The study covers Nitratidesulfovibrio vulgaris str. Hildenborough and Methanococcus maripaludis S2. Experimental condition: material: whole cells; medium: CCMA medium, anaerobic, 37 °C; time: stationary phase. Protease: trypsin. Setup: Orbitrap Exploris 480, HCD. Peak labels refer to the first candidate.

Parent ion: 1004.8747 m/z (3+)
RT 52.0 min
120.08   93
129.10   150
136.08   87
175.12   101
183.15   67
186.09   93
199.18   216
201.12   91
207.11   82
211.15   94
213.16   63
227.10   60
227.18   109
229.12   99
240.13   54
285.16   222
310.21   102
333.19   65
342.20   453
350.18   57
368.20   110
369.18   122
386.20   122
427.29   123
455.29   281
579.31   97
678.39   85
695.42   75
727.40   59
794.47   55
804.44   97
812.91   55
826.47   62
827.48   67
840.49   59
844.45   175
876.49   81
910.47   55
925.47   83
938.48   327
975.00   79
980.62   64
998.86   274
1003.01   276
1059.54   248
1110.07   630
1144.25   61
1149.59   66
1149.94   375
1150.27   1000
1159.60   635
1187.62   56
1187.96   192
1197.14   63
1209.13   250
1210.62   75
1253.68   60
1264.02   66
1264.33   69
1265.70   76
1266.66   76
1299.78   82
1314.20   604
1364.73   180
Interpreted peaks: 1159.60 y22++ | 1110.07 y21++ | 1314.20 y25++ | 938.48 y18++ | 1003.01 y19++ | 998.86 precursor-H2O+++ | 1209.13 y23++ | 1059.54 y20++ | 285.16 b3 | 1364.73 y26++ | 844.45 y16++ | 386.20 b4 | 369.18 b4-NH3 | 368.20 b4-H2O | 310.21 int(PLV) | 175.12 y1 | 579.31 b6-NH3 | 804.44 y7 | 211.15 int(PL) | 186.09 b2 | 201.12 int(VT) | 678.39 b7-NH3 | 1265.70 y24++ | 695.42 b7 | 183.15 int(PL-CO) | 333.19 y3 | 213.16 int(LV) | 794.47 b8
Candidate sequences:
1. QGVTPLVVTLEGMPMGVLAVTDTVRDSAR (confidence 0.99)
Calculated monoisotopic mass: 3011.5784 Da; Mass error: +7.9 ppm; Bond coverage: 14 of 28; Protein match: P-type Zn(2+) transporter (DVU_2800, Q727Q5); Residues: 428-456; Taxon: Nitratidesulfovibrio vulgaris; Neutral mass: 3011.602 Da